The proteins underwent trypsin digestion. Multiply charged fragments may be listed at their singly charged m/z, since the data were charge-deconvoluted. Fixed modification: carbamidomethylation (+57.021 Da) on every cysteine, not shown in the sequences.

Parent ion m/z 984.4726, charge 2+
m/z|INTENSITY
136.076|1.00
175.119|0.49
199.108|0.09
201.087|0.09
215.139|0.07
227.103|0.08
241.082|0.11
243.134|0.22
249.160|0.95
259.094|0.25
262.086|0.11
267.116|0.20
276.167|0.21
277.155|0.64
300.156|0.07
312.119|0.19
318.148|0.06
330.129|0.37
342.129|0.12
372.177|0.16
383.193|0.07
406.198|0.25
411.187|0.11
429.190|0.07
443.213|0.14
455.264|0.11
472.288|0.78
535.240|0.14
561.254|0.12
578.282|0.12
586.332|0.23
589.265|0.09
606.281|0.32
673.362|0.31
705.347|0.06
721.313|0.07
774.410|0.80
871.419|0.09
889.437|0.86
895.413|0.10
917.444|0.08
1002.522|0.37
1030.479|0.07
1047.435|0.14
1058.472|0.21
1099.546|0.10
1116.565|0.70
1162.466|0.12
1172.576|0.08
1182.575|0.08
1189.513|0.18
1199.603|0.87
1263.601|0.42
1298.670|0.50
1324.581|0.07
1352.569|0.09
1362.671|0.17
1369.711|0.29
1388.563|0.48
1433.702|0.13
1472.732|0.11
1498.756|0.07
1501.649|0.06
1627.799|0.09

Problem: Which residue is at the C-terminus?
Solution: Arginine [R].

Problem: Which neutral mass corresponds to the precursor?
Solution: 1966.931 Da; that is (m/z − 1.00728) times 2.

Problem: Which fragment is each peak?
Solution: 175.119: y1 +R, 276.167: y2 +T, 472.288: y4 +PV, 586.332: y5 +N, 673.362: y6 +S, 774.410: y7 +T, 889.437: y8 +D, 1002.522: y9 +L, 1116.565: y10 +N, 1263.601: y11 +M[+15.9949], 1362.671: y12 +V, 1433.702: y13 +A, 277.155: b2 +YL, 406.198: b3 +E, 535.240: b4 +E, 606.281: b5 +A, 705.347: b6 +V, 455.264: y4-NH3, 871.419: y8-H2O, 1099.546: y10-NH3, 1199.603: y11-CH4SO, 1298.670: y12-CH4SO, 1369.711: y13-CH4SO, 1498.756: y14-CH4SO, 1627.799: y15-CH4SO, 249.160: a2, 578.282: a5, 201.087: internal-EA, 215.139: internal-LE-CO, 241.082: internal-EE-H2O, 243.134: internal-LE, 259.094: internal-EE, 262.086: internal-M[+15.9949]N, 300.156: internal-EAV, 312.119: internal-EEA-H2O, 318.148: internal-AVM[+15.9949], 330.129: internal-EEA, 372.177: internal-LEE, 443.213: internal-LEEA, 136.076: imm. Y

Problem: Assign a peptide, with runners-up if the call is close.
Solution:
* YLEEAVM[+15.9949]NLDTSNPVTR | near certain, 99%

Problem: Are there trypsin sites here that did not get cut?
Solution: No missed sites.

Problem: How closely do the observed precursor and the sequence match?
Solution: The theoretical m/z is 984.4726, which gives an error of 0.0 ppm.

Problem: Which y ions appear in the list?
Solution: y1, y2, y4, y5, y6, y7, y8, y9, y10, y11, y12 and y13.

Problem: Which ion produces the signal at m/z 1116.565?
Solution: m/z 1116.565 is labelled y10, which refers to the last 10 residues (NLDTSNPVTR), charge 1+.